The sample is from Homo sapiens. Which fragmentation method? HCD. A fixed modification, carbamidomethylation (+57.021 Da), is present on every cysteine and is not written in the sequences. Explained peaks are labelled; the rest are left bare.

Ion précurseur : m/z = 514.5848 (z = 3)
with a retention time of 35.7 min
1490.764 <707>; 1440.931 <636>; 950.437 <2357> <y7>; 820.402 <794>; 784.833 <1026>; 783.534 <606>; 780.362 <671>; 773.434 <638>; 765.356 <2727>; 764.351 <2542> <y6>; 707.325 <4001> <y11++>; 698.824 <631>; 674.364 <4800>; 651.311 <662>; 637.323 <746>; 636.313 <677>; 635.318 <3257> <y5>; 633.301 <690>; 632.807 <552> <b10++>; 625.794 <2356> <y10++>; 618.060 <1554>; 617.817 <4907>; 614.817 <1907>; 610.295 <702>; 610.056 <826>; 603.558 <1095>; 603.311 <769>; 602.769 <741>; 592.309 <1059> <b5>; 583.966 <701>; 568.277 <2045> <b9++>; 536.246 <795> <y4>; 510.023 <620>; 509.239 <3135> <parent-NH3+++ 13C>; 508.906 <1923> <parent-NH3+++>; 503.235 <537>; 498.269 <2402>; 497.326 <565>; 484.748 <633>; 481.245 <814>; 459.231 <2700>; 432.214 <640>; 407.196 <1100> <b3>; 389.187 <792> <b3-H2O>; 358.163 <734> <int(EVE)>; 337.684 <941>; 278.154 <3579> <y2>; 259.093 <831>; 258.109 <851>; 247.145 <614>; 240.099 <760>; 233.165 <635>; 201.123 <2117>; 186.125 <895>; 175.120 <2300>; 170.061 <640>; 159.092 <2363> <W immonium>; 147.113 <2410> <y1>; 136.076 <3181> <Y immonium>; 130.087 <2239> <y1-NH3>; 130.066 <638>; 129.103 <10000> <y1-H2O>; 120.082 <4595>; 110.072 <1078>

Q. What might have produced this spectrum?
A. KYDGKWEVEEMK
Estimated probability: 0.99

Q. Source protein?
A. Calnexin (CANX, P27824), residues 99 to 110.

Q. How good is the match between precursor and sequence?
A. The calculated value is m/z 514.5817, and the resulting error is +6.1 ppm.